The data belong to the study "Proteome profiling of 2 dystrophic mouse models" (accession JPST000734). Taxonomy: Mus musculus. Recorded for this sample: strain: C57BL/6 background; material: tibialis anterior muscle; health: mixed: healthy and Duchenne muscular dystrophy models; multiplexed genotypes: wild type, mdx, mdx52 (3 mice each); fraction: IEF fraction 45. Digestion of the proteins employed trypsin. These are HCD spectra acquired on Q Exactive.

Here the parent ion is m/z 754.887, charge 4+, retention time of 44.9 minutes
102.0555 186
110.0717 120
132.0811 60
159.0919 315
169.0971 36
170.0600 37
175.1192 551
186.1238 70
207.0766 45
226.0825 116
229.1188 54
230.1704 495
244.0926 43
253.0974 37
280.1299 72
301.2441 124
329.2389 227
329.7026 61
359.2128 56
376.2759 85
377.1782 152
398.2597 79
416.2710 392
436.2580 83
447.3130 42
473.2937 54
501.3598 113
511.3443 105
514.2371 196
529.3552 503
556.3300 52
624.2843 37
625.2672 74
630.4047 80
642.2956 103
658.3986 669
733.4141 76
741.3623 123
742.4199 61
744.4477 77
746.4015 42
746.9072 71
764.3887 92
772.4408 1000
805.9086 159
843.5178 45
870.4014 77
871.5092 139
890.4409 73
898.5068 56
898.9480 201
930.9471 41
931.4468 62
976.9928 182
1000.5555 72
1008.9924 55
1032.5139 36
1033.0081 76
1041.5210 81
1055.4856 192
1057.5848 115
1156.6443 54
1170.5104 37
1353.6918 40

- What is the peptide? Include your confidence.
  (tmt)-VSLENVEGVWM(ox)K(tmt)DGQEVQHSDR
Estimated confidence: very high, 98%

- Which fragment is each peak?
  102.06 E immonium
110.07 H immonium
159.09 W immonium
175.12 y1+
226.08 internal EN-H2O
229.12 internal VE
230.17 intact tag
244.09 internal EN
301.24 a1+
329.24 b1+
377.18 y3+
398.26 b2-H2O+
416.27 b2+
473.29 internal K(tmt)D
501.36 a3+
511.34 b3-H2O+
514.24 y4+
529.36 b3+
624.28 y5-H2O+
625.27 y5-NH3+
630.40 a4+
642.30 y5+
658.40 b4+
741.36 y6+
744.45 a5+
764.39 y11++
772.44 b5+
843.52 a6+
870.40 y7+
871.51 b6+
898.95 y13-CH4SO++
930.95 y13++
931.45 y13++ 13C
976.99 y15-CH4SO++
1000.56 b7+
1008.99 y15++
1055.49 y9+
1156.64 b9+
1170.51 y10+